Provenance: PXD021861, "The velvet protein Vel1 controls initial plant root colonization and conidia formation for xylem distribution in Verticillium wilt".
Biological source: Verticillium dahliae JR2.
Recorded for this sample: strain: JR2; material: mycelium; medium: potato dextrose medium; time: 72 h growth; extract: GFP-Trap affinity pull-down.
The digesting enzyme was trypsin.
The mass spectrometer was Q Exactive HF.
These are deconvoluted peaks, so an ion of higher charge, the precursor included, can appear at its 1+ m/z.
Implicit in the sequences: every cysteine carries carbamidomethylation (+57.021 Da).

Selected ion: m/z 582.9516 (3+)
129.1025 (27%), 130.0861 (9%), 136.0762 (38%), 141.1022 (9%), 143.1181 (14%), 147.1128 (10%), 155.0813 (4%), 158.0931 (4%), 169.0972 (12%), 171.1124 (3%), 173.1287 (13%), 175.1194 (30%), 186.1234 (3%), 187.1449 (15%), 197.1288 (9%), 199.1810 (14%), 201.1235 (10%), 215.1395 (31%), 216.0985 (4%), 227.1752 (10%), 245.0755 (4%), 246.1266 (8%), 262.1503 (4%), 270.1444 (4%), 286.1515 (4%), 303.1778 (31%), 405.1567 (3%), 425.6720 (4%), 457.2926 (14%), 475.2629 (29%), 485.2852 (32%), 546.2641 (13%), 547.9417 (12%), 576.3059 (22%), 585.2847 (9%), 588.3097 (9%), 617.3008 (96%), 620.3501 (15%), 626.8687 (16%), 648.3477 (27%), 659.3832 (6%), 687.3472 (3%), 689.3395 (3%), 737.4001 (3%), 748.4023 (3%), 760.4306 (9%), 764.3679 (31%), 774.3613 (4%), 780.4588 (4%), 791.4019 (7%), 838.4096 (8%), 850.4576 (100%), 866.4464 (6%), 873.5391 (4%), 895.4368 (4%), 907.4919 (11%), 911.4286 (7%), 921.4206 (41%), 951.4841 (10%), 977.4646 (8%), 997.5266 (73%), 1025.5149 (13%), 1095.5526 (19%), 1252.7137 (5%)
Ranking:
1. ELPATSLDESQTGGVSR - 0.90
Mods: none; Formula: C71H119N21O30; Calculated mass: 1745.8432 Da; Precursor mass error: -5.8 ppm; Matched intensity: 13%; Bonds covered: 5 of 16; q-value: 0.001; Stretches of unproven order: E1-E9, S10-Q11, G13-V15
Annotated peaks:
y1-NH3 158.0931
y1 175.1194
a2 215.1395
y2 262.1503
y5 475.2629
y6 576.3059
y7-NH3 687.3472
y8 791.4019